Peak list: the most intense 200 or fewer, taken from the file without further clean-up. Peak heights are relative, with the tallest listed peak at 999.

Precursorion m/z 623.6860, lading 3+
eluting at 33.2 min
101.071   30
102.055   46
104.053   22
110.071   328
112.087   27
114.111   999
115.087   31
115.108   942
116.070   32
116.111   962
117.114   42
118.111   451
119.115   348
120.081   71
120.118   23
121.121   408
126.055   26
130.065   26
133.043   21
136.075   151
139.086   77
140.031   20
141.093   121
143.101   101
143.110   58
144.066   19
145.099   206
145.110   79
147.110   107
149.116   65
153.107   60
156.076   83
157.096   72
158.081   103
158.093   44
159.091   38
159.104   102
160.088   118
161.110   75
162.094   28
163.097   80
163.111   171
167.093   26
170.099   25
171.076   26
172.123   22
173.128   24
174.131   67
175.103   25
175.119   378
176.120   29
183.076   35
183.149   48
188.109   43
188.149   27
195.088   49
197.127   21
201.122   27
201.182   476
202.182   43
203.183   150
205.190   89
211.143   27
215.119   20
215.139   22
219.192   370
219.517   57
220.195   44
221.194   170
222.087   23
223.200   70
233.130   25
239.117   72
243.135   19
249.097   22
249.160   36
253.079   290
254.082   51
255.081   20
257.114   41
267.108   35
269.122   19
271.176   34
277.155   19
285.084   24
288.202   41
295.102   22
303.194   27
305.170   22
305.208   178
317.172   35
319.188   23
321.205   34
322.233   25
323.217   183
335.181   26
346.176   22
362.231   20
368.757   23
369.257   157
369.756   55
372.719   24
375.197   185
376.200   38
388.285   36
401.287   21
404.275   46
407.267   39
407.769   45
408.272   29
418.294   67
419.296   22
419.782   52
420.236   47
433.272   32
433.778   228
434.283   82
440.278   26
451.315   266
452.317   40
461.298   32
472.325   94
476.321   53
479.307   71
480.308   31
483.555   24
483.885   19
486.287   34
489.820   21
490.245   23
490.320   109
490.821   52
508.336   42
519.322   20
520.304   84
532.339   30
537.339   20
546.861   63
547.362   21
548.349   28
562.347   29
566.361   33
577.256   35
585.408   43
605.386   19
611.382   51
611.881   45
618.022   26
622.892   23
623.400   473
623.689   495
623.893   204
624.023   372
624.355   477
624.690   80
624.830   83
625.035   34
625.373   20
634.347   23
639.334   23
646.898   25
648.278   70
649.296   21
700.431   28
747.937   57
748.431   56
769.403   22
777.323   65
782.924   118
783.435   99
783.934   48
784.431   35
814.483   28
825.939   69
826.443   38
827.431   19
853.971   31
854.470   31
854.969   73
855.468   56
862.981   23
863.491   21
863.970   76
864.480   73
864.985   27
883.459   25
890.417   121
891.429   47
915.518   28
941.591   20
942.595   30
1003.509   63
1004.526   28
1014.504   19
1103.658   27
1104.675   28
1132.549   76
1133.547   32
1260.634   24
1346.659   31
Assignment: [iTRAQ8plex]-K[iTRAQ8plex]EILEASDAER, 99%
PTMs: an iTRAQ 8-plex tag on the N-terminus and an iTRAQ 8-plex tag on K1; Theoretical neutral mass: 1868.0465 Da; Explained intensity: 44%; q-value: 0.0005; Organism: Penaeus vannamei
Identified fragments: 102.06: immonium E, 112.09: immonium R-NH3, 114.11: reporter, 115.11: reporter, 116.11: reporter, 117.11: reporter, 118.11: reporter, 119.12: reporter, 120.12: reporter, 121.12: reporter, 158.09: y1-NH3, 175.12: y1, 176.12: y1 iso1, 369.26: b1++, 369.76: b1++ iso1, 375.20: y3, 376.20: y3 iso1, 433.78: b2++, 434.28: b2++ iso1, 490.32: b3++, 490.82: b3++ iso1, 546.86: b4++, 547.36: b4++ iso1, 577.26: y5, 611.38: b5++, 611.88: b5++ iso1, 618.02: prec-NH3+++, 623.69: prec+++, 624.02: prec+++ iso1, 624.36: prec+++ iso2, 624.69: prec+++ iso3, 646.90: b6++, 747.94: b8++, 777.32: y7, 890.42: y8, 1003.51: y9, 1132.55: y10, 1133.55: y10 iso1

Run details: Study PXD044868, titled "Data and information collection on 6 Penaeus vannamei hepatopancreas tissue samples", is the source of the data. This one is from Penaeus vannamei. Recorded for this sample: material: hepatopancreas; treatment: white spot syndrome virus infection; time: 12 h post infection. Enzyme: trypsin. Mass spectrometer: Q Exactive HF.